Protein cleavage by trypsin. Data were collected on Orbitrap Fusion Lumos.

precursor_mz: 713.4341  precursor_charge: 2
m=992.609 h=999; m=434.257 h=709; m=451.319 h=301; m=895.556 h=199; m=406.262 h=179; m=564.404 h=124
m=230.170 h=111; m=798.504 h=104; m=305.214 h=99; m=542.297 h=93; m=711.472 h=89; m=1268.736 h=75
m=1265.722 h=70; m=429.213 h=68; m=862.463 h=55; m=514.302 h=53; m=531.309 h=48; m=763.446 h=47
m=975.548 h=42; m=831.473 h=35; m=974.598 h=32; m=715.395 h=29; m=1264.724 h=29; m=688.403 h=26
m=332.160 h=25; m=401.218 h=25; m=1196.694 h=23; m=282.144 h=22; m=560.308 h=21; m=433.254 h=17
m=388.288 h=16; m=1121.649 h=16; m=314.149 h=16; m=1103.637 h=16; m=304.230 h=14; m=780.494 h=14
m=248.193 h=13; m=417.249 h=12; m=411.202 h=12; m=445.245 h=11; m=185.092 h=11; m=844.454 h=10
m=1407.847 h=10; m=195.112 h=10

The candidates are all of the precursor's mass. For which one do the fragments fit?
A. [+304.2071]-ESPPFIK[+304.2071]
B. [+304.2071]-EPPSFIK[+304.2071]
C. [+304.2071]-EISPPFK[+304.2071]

Final answer: B, [+304.2071]-EPPSFIK[+304.2071]. Compare the matched b and y ions: 8 for A, 11 for B and 4 for C.

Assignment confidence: confident, 99%
Peak annotations: 451.319 (y1+); 564.404 (y2+); 711.472 (y3+); 798.504 (y4+); 895.556 (y5+); 992.609 (y6+); 434.257 (b1+); 531.309 (b2+); 715.395 (b4+); 862.463 (b5+); 975.548 (b6+); 780.494 (y4-H2O+); 974.598 (y6-H2O+); 844.454 (b5-H2O+); 406.262 (a1+); 185.092 (internal-PS); 195.112 (internal-PP); 282.144 (internal-PPS); 314.149 (internal-PSF-H2O); 332.160 (internal-PSF); 429.213 (internal-PPSF); 445.245 (internal-PSFI); 542.297 (internal-PPSFI); 305.214 (tag ion)